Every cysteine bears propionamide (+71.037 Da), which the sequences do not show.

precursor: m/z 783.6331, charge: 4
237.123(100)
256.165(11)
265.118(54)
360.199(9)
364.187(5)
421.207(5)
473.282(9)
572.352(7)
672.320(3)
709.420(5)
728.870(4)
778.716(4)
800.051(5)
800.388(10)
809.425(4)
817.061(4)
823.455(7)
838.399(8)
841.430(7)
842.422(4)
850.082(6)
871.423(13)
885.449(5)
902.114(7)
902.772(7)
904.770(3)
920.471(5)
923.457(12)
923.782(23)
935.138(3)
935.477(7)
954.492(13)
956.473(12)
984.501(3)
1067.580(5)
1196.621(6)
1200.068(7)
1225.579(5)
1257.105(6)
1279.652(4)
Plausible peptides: {"TYVGVVDGEDEKASPQLM[Oxidation]EIMNHVLGQR": 0.99}
Modifications: oxidation on M18 | Calculated mass: 3130.5063 Da | Mass error: -1.0 ppm | Cleavages seen: 19 of 27 | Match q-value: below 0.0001 | Source protein: Villin-1 (VIL1, Q3SZP7) | Protein's organism: Bos taurus | Residues whose order the peaks leave open: T1-Y2, G8-E11, A13-S14, P15-Q16, G26-R28
Marked peaks: 237.123 (a2) | 265.118 (b2) | 871.423 (y23^3) | 954.492 (y8) | 923.457 (y25^3) | 956.473 (y26^3) | 256.165 (int VGV) | 800.388 (y21^3+i) | 473.282 (y4) | 360.199 (y3) | 838.399 (b16^2) | 572.352 (y5) | 823.455 (y7) | 841.430 (y14^2) | 1196.621 (y10) | 1257.105 (y22^2) | 1067.580 (y9) | 709.420 (y6) | 364.187 (b3) | 920.471 (y16^2) | 800.051 (y21^3) | 421.207 (b4) | 728.870 (y12^2) | 1279.652 (y11-CH4SO) | 672.320 (y11^2) | 984.501 (y17^2)

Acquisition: Sample source (organism): Bos taurus. Conditions of this sample: strain: German Holstein; material: kidney cortex and medulla; medium: total mixed ration, 15% crude protein. Enzymatic digestion was performed using trypsin. MS/MS acquired on Q Exactive HF.